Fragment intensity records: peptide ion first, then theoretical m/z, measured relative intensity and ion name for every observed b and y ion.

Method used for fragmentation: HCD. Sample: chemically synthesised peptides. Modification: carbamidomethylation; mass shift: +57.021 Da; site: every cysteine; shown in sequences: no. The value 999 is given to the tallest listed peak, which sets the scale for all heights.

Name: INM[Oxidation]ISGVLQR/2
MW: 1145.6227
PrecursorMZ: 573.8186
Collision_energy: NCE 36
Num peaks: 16
175.119 102 y1
228.134 213 b2
303.178 57 y2
330.195 3 y6^2
375.170 215 b3
416.262 113 y3
460.255 18 y8^2
488.254 3 b4
515.330 37 y4
517.277 3 y9^2
572.352 277 y5
575.286 3 b5
659.383 999 y6
772.468 483 y7
919.503 84 y8
1033.546 28 y9

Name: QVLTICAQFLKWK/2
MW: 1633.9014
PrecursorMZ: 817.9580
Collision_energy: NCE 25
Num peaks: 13
147.113 180 y1
228.134 583 b2
333.192 358 y2
341.218 558 b3
425.253 142 y6^2
461.287 393 y3
647.852 212 y10^2
704.394 663 y11^2
920.535 154 y7
1080.566 999 y8
1193.650 210 y9
1294.698 708 y10
1407.782 245 y11

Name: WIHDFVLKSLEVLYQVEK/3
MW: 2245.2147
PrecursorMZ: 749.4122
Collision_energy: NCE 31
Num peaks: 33
147.113 343 y1
276.155 355 y2
300.171 269 b2
375.224 330 y3
437.230 511 b3
503.282 386 y4
504.274 180 y8^2
552.257 192 b4
563.806 210 b9^2
620.348 44 b10^2
666.346 901 y5
668.380 192 y11^2
684.869 217 b11^2
699.325 333 b5
734.403 325 b12^2
774.456 41 y13^2
779.430 859 y6
790.945 110 b13^2
798.393 792 b6
847.990 296 y14^2
872.477 68 b14^2
878.498 931 y7
905.503 260 y15^2
911.477 568 b7
936.506 56 b15^2
974.033 999 y16^2
1007.541 891 y8
1030.575 119 y17^2
1039.572 51 b8
1120.625 345 y9
1207.657 864 y10
1335.752 165 y11
1448.836 59 y12

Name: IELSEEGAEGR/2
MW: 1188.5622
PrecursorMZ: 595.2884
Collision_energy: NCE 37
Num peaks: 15
175.119 80 y1
232.140 248 y2
243.134 999 b2
245.124 5 y5^2
356.218 47 b3
361.183 69 y3
417.683 6 y8^2
432.220 52 y4
443.250 11 b4
489.242 511 y5
618.284 448 y6
747.327 317 y7
834.359 988 y8
947.443 984 y9
1076.485 255 y10

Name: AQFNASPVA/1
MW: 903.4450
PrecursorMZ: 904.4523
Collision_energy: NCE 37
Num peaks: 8
189.123 122 y2
200.103 999 b2
286.176 587 y3
347.171 182 b3
373.208 117 y4
461.214 109 b4
532.251 188 b5
619.283 33 b6

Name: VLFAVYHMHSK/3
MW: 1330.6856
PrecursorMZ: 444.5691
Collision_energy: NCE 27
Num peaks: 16
147.113 294 y1
213.160 195 b2
234.145 87 y2
320.155 21 y5^2
371.204 79 y3
401.687 70 y6^2
451.221 230 y7^2
481.252 420 b8^2
486.740 343 y8^2
502.244 82 y4
560.274 999 y9^2
616.816 260 y10^2
639.303 160 y5
802.366 280 y6
901.435 132 y7
972.472 92 y8

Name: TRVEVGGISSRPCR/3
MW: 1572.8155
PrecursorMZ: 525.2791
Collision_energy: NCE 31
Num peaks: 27
175.119 249 y1
216.605 18 y3^2
258.156 144 b2
294.655 23 y4^2
321.682 19 b6^2
338.171 59 y5^2
350.193 80 b7^2
381.687 32 y6^2
406.735 23 b8^2
432.202 330 y3
438.229 27 y7^2
450.251 55 b9^2
466.740 40 y8^2
486.267 281 b4
493.767 41 b10^2
495.251 287 y9^2
544.785 619 y10^2
571.817 260 b11^2
585.336 57 b5
609.306 364 y11^2
642.357 68 b6
658.841 999 y12^2
675.336 280 y5
699.378 504 b7
700.359 290 b13^2
812.462 145 b8
899.495 33 b9

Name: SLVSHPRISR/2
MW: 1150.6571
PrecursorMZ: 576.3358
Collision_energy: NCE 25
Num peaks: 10
175.119 999 y1
201.123 355 b2
375.235 217 y3
383.228 406 y6^2
426.744 484 y7^2
476.278 661 y8^2
524.283 279 b5
628.389 656 y5
852.480 274 y7
977.553 764 b9

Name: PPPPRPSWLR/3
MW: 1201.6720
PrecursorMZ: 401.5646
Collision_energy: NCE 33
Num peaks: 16
175.119 215 y1
195.113 42 b2
273.163 4 b5^2
288.203 14 y2
329.687 5 y5^2
407.738 26 y6^2
456.264 253 y7^2
458.245 7 b8^2
474.282 10 y3
504.791 999 y8^2
553.317 812 y9^2
561.314 5 y4
658.367 116 y5
814.468 3 y6
911.521 15 y7
1008.574 6 y8

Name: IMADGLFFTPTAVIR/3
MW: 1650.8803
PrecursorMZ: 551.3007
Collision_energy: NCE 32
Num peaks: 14
175.119 738 y1
245.132 673 b2
288.203 123 y2
316.169 75 b3
328.708 136 y6^2
387.271 143 y3
458.309 183 y4
488.217 177 b5
601.301 234 b6
656.409 999 y6
748.370 297 b7
757.457 290 y7
904.525 279 y8
1051.594 119 y9